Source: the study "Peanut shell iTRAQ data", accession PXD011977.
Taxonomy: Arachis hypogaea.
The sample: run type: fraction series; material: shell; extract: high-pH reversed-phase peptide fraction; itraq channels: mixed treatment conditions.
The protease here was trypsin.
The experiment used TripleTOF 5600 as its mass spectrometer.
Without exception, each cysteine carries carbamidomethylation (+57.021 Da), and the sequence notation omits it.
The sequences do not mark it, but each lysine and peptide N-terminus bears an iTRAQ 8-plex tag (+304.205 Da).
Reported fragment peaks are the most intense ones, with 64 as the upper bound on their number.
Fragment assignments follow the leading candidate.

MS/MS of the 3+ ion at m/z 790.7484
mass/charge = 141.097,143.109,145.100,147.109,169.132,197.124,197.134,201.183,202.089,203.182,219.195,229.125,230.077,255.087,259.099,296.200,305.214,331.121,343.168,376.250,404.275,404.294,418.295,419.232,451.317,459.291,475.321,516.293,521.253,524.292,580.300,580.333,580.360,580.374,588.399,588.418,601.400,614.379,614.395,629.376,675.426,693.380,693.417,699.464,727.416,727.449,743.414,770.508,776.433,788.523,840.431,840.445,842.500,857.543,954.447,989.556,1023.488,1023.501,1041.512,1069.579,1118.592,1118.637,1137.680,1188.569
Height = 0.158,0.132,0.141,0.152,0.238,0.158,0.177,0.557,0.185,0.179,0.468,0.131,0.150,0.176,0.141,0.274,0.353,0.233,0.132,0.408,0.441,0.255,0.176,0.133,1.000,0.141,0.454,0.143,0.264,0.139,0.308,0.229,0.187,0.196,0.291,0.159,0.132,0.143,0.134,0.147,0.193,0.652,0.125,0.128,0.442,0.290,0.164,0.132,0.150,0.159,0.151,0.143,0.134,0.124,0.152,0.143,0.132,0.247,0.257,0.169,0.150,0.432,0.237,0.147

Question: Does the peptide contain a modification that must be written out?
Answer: Yes, record oxidation on M2 and oxidation on M5.

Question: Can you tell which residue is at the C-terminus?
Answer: Lysine, K.

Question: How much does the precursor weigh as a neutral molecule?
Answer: It is 2369.223 Da, since (m/z − 1.00728) × 3 gives that value.

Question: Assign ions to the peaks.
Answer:
| m/z | ion |
|---|---|
| 451.317 | y1 |
| 693.380 | b4 |
| 727.416 | y3 |
| 376.250 | b1 |
| 305.214 | cleaved tag |
| 580.300 | b3 |
| 1041.512 | b7 |
| 580.360 | y2 |
| 1069.579 | y6 |
| 840.431 | b5 |
| 1188.569 | b8 |
| 1023.488 | b7-H2O |

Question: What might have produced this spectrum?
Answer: AM(+15.99)GIM(+15.99)NSFINDIFEK (99%)

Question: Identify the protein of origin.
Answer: Histone H2B (Ahy_A01g003225, A0A445ESG0), residues 79 to 93; it is shared, with other genes numbering 6.